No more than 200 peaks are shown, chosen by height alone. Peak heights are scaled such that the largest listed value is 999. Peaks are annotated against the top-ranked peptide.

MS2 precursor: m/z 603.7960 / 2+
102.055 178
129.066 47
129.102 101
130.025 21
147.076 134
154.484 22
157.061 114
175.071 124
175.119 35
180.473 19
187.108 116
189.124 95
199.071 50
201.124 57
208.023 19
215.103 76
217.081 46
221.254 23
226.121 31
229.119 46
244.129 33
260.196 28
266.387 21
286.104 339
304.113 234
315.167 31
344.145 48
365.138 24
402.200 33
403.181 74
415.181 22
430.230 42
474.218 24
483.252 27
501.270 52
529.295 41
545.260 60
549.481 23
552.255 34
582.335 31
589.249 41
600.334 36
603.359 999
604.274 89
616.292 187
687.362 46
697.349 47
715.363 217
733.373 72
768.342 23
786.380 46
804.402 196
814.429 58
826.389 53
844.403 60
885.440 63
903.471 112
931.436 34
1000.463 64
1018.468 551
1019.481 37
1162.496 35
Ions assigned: 102.06 Imm-E, 147.08 a2, 157.06 b2-18, 175.07 b2, 187.11 int. SV, 189.12 y2, 199.07 int. SE-18, 201.12 int. EV-28, 215.10 int. VD, 217.08 int. SE, 229.12 int. EV, 244.13 int. DK, 286.10 b3-18, 304.11 b3, 315.17 int. ADK, 402.20 int. ADKS, 403.18 b4, 415.18 int. EVAD, 430.23 int. DKSV, 474.22 b5, 589.25 b6, 600.33 y6-18, 715.36 y7-18, 733.37 y7, 804.40 y8, 885.44 b9-18, 903.47 y9, 1000.46 b10-18, 1018.47 b10
Match: SSEVADKSVDVA, probability 99%
Matched intensity: 57%
Cleavages seen: 6 of 11
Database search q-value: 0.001
Protein: Mitochondrial inner membrane i-AAA protease supercomplex subunit YME1 (YME1, P32795)
Position in protein: 263-274

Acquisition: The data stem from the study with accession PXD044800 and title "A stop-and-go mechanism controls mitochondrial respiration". Species: Saccharomyces cerevisiae. Recorded for this sample: material: mitochondria. The protease here was trypsin. Spectrometer: Orbitrap Exploris 480.